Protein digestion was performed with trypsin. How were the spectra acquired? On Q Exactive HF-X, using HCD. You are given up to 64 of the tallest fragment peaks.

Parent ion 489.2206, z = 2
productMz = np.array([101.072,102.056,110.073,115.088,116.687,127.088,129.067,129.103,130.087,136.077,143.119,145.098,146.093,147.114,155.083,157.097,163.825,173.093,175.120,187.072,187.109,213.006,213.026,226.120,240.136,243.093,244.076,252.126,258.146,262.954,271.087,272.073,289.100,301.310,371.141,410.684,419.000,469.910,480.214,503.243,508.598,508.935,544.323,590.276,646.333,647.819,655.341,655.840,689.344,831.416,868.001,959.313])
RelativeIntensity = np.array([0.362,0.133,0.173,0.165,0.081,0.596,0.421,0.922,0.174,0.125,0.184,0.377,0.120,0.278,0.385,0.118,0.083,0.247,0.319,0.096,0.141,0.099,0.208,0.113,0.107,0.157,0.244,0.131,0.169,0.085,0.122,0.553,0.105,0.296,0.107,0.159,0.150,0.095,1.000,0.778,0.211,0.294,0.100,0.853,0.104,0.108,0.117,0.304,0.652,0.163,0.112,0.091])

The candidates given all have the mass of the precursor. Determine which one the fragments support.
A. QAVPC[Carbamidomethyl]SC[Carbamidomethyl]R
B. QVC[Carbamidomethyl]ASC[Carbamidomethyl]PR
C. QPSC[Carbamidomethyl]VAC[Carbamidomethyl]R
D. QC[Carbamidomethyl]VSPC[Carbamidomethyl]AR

D, that is, QC[Carbamidomethyl]VSPC[Carbamidomethyl]AR.

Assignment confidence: 0.95
Assignments:
| m/z | ion |
|---|---|
| 175.120 | y1 |
| 503.243 | y4 |
| 252.126 | y4++ |
| 590.276 | y5 |
| 689.344 | y6 |
| 289.100 | b2 |
| 271.087 | b2-H2O |
| 272.073 | b2-NH3 |
| 371.141 | b3-NH3 |
| 101.072 | a1 |
| 480.214 | precursor-H2O++ |